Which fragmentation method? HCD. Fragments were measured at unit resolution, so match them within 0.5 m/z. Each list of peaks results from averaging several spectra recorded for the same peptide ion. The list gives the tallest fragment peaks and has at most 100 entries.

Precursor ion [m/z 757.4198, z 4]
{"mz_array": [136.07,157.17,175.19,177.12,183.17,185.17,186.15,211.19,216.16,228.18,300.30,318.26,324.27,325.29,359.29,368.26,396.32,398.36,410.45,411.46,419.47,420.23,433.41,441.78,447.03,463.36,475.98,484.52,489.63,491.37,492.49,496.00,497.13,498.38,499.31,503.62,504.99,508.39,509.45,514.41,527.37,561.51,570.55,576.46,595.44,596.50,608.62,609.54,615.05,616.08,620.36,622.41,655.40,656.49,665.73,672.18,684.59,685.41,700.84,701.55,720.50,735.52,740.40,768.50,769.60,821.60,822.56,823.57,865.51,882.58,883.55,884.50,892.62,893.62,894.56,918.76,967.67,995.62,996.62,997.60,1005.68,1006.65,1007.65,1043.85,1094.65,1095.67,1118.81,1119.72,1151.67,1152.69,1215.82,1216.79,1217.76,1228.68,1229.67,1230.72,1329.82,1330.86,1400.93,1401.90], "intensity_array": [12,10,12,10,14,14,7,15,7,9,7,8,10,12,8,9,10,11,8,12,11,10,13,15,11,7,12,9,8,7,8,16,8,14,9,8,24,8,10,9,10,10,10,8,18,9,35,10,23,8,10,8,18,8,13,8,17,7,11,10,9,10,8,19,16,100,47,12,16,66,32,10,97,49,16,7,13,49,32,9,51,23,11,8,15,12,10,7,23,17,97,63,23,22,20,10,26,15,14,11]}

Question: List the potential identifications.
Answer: FLHEQLNIVGFSGALANPLIAPEHVLAR
Probability correct: 99%

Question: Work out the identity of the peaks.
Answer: 175.19 = y1; 359.29 = y3; 595.44 = y5; 411.46 = y7++; 892.62 = y8; 447.03 = y8++; 1005.68 = y9; 503.62 = y9++; 1118.81 = y10; 1215.82 = y11; 608.62 = y11++; 1329.82 = y12; 1400.93 = y13; 398.36 = b3; 527.37 = b4; 655.40 = b5; 768.50 = b6; 882.58 = b7; 441.78 = b7++; 995.62 = b8; 498.38 = b8++; 1094.65 = b9; 1151.67 = b10; 576.46 = b10++; 157.17 = y1-H2O; 228.18 = y2-H2O; 821.60 = y7 or y16++; 596.50 = y5 M+1; 656.49 = b5 M+1; 883.55 = b7 M+1; 893.62 = y8 M+1; 996.62 = b8 M+1; 1006.65 = y9 M+1; 1095.67 = b9 M+1; 1119.72 = y10 M+1; 1152.69 = b10 M+1; 1330.86 = y12 M+1; 1401.90 = y13 M+1

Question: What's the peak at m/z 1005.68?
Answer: mz=1005.68; ion=y9; description=the last 9 residues (IAPEHVLAR), charge 1+

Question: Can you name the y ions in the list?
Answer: y1, y3, y5, y7, y8, y9, y10, y11, y12 and y13.